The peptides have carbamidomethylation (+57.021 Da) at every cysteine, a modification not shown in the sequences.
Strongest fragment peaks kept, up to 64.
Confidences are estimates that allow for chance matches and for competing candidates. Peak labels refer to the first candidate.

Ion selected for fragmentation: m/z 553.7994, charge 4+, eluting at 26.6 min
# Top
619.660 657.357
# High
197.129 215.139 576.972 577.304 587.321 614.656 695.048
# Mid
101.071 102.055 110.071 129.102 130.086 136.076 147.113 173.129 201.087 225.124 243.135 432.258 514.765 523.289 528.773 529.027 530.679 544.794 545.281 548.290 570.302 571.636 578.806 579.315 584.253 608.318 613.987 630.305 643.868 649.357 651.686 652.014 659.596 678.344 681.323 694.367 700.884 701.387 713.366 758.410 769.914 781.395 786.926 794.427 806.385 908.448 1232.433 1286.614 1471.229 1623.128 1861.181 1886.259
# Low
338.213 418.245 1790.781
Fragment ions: 101.071 = Q immonium | 102.055 = a1 | 129.102 = y1-H2O | 130.086 = y1-NH3 | 147.113 = y1 | 215.139 = a2 | 225.124 = b2-H2O | 243.135 = b2 | 338.213 = b3-H2O | 432.258 = y3 | 523.289 = y8²⁺ | 576.972 = y14³⁺ | 577.304 = y14³⁺ iso1 | 578.806 = y9-NH3²⁺ | 587.321 = y9²⁺ | 619.660 = y15³⁺ | 643.868 = y10²⁺ | 657.357 = y16³⁺ | 695.048 = y17³⁺ | 700.884 = y11²⁺ | 701.387 = y11²⁺ iso1 | 758.410 = y12²⁺ | 794.427 = b7-H2O | 908.448 = b8-H2O
Likeliest peptide: ELLQRGDNLQQRITDERK 99%
Modifications: none
Elemental formula: C91H158N32O32
Mass error: -1.6 ppm
Share of listed intensity explained: 60%
Bond coverage: 11 of 17
Neutral mass: 2211.168 Da

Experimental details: Biological source: Homo sapiens. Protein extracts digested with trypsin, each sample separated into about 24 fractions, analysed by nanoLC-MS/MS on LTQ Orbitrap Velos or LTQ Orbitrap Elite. The digesting enzyme was trypsin. Fragmentation | HCD.